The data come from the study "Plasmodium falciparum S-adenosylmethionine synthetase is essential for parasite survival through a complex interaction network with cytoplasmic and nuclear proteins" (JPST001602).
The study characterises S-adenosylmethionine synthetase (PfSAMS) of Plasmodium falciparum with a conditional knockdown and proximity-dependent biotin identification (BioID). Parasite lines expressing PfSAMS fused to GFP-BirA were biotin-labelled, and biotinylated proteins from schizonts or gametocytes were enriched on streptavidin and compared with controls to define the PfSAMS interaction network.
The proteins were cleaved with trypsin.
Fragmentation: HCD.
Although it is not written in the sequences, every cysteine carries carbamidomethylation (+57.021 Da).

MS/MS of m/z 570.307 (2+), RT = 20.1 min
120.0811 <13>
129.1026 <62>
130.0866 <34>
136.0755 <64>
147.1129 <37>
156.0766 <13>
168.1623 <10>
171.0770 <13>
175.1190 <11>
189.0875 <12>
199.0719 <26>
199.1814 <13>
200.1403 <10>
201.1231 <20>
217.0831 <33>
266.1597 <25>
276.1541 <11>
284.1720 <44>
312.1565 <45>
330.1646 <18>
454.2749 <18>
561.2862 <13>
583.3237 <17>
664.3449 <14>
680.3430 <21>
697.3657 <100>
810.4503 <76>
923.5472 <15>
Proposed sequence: ESIINEGIHK
Probability correct: 0.99
Other candidates: n/a
Mods: none
Formula: C49H82N14O17
Calculated monoisotopic mass: 1138.5982 Da
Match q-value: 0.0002
Neutral mass: 1138.599 Da
Peaks accounted for:
147.1129  y1
284.1720  y2
454.2749  y4
583.3237  y5
697.3657  y6
810.4503  y7
923.5472  y8
217.0831  b2
330.1646  b3
129.1026  y1-H2O
130.0866  y1-NH3
266.1597  y2-H2O
680.3430  y6-NH3
199.0719  b2-H2O
312.1565  b3-H2O
189.0875  a2
201.1231  int. SI